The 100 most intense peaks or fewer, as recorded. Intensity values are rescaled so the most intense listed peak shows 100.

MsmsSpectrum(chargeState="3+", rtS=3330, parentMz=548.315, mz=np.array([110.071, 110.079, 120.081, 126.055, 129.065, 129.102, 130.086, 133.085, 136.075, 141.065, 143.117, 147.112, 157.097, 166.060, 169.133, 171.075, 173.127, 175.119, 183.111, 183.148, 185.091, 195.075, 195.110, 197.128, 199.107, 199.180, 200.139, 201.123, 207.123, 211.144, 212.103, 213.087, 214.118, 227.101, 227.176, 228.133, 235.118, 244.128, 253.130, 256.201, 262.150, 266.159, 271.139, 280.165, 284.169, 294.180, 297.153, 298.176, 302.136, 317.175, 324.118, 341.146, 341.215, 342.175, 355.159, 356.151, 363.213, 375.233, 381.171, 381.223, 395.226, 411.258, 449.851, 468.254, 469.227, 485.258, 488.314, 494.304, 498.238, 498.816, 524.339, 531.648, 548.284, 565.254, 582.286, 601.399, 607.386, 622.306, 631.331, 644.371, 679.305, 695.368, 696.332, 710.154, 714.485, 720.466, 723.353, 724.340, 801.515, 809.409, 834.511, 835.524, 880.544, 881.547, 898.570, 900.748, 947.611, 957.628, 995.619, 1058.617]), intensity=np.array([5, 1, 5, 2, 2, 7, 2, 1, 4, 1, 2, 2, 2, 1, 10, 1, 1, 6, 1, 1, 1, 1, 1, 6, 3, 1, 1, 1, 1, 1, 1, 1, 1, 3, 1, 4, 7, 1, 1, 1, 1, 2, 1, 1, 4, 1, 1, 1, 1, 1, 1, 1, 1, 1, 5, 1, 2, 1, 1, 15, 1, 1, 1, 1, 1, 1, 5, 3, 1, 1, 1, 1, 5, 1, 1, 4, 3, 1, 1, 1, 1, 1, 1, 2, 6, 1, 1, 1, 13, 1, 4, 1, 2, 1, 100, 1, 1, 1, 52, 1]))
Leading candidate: AGVNPEQINLLLPHK [0.99]
Formula: C74H123N21O21; Theoretical neutral mass: 1641.9202 Da; Matched intensity: 18%; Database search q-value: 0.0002; Protein: Glucose-6-phosphate isomerase (551154, A0A7M7RA26); Location: 455-469; Taxon: Apis mellifera; Measured neutral mass: 1641.923 Da; Order not shown by the fragments: A1-G2, P5-Q7
Labelled peaks: 110.071 H immonium | 129.065 b2+ | 129.102 y1-H2O+ | 130.086 y1-NH3+ | 147.112 y1+ | 200.139 a3+ | 228.133 b3+ | 266.159 y2-H2O+ | 284.169 y2+ | 342.175 b4+ | 363.213 y3-H2O+ | 381.223 y3+ | 494.304 y4+ | 607.386 y5+ | 679.305 b7-NH3+ | 696.332 b7+ | 720.466 y6+ | 809.409 b8+ | 834.511 y7+ | 947.611 y8+ | 1058.617 y9-NH3+
Apparently also in the isolation window: VPPSLLLLSR (2+), giving 175.119 y1+ | 197.128 b2+ | 262.150 y2+ | 294.180 b3+ | 375.233 y3+ | 488.314 y4+ | 601.399 y5+ | 714.485 y6+ | 801.515 y7+ | 898.570 y8+ | 995.619 y9+

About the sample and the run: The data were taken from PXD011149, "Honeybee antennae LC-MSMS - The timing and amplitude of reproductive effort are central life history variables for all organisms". Organism(s): Apis mellifera. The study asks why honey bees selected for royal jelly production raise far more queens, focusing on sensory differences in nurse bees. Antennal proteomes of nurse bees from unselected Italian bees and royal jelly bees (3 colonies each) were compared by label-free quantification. Nurse bee antennae homogenized in liquid nitrogen, urea/thiourea/CHAPS lysis, trypsin digestion, high pH reversed-phase fractionation into 7 fractions; nano-LC-MS/MS on Q Exactive HF with EASY-nLC 1200; label-free quantification in PEAKS. Protein cleavage by trypsin.